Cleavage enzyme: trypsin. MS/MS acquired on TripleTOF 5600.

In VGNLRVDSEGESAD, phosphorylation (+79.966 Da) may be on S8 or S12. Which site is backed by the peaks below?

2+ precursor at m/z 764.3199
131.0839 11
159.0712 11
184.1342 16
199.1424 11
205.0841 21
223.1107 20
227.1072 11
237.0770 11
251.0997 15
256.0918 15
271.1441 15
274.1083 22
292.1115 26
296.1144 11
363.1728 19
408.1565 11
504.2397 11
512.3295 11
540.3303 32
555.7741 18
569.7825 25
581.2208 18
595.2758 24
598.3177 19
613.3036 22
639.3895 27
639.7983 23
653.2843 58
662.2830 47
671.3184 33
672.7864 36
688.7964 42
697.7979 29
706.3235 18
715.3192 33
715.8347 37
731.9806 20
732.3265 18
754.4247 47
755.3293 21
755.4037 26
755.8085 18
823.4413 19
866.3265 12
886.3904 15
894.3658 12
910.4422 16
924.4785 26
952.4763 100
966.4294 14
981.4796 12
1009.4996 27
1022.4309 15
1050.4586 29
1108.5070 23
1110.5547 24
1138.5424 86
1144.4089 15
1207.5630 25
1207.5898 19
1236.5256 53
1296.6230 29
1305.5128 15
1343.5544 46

The answer is S8, corresponding to VGNLRVDS[Phospho]EGESAD. For y3 at 292.1115, b9 at 1050.4586 and b11 at 1236.5256, S8 gives a match and placement on S12 gives none.

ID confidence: almost certain, 99%
Assignments: 205.0841 is y2, 271.1441 is b3, 274.1083 is y3-18, 292.1115 is y3, 512.3295 is a5, 540.3303 is b5, 569.7825 is b11-98^2, 613.3036 is b12-98^2, 639.3895 is b6, 653.2843 is b12-18^2, 662.2830 is b12^2, 688.7964 is b13-18^2, 697.7979 is b13^2, 715.3192 is prec-98^2, 754.4247 is b7, 755.3293 is prec-18^2, 755.8085 is prec-17^2, 823.4413 is b8-98, 952.4763 is b9-98, 1009.4996 is b10-98, 1050.4586 is b9, 1138.5424 is b11-98, 1144.4089 is y10, 1236.5256 is b11, 1296.6230 is b13-98